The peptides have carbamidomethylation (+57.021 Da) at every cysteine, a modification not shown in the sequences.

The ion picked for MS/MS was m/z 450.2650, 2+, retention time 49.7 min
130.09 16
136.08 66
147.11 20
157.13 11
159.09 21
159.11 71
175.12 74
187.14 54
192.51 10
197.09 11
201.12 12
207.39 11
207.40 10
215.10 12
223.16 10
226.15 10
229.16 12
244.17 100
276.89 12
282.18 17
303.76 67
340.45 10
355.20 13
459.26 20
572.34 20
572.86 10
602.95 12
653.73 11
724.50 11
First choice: (ac)-ATLLSQPK
Confidence in the match: confident, 99%
Mods: acetylation on the N-terminus | Elemental formula: C40H70N10O13 | Protein match: Protein unc-13 homolog D (UNC13D, F7AZ96) | Species: Equus caballus | Stretches of unproven order: A1-T2, S5-Q6
Assignments: 130.09 is y1-NH3; 147.11 is y1; 197.09 is b2-H2O; 215.10 is b2; 226.15 is y2-H2O; 244.17 is y2; 355.20 is y3-NH3; 459.26 is y4; 572.34 is y5

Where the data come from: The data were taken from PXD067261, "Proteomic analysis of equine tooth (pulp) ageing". The analysed material came from Equus caballus. Sample conditions: material: dental pulp of cheek tooth; extract: guanidine hydrochloride extract. Digestion enzyme: trypsin. Run on Q Exactive HF.